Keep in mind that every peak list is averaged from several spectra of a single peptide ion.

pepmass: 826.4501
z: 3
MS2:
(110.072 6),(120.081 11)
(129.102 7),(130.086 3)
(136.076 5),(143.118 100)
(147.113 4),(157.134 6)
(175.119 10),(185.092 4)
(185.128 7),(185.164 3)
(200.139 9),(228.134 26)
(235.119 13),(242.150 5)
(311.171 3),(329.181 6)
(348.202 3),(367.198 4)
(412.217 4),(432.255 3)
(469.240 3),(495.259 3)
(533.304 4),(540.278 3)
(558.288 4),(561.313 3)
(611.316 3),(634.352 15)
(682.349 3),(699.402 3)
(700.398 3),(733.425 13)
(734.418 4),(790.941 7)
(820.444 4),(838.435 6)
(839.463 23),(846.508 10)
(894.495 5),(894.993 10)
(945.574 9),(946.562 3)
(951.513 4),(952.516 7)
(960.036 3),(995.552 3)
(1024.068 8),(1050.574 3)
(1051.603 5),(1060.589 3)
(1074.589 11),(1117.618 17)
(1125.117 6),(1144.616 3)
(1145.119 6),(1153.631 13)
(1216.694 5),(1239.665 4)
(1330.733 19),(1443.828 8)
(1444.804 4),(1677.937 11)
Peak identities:
* 175.119 = y1+ +R
* 432.255 = y4+ +ASV
* 533.304 = y5+ +T
* 634.352 = y6+ +T
* 733.425 = y7+ +V
* 846.508 = y8+ +L
* 945.574 = y9+ +V
* 1060.589 = y10+ +D
* 1117.618 = y11+ +G
* 1216.694 = y12+ +V
* 1330.733 = y13+ +N
* 1443.828 = y14+ +I
* 790.941 = y15++ +H
* 1677.937 = y16+ +P
* 839.463 = y16++
* 960.036 = y18++ +IQ
* 995.552 = y19++ +A
* 1024.068 = y20++ +G
* 1074.589 = y21++ +T
* 1125.117 = y22++ +T
* 1153.631 = y23++ +G
* 894.495 = y17-H2O++
* 894.993 = y17-NH3++
* 951.513 = y18-NH3++
* 1144.616 = y23-H2O++
* 1145.119 = y23-NH3++
* 1050.574 = b21-NH3++
* 820.444 = precursor-H2O+++
* 157.134 = int. AI-CO
* 185.128 = int. AI
* 200.139 = int. IN-CO
* 228.134 = int. IN
* 235.119 = int. PH
* 242.150 = int. IQ
* 348.202 = int. PHI
* 561.313 = int. PHINV
* 110.072 = H immonium
* 734.418 = y7+ iso1
* 946.562 = y9+ iso1
Best match: (cm)-IGTTGAIQPHINVGDVLVTTASVR
Estimated probability: 99%
Not ruled out: none close
Chemical formula: C107H181N31O36 | Explained intensity: 61% | Bonds covered: 20 of 23 | Source protein: Uridine phosphorylase (udp, P12758) | Order not shown by the fragments: I7-Q8, A21-V23

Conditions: In terms of species, the sample is from Escherichia coli. Dissociation method: HCD.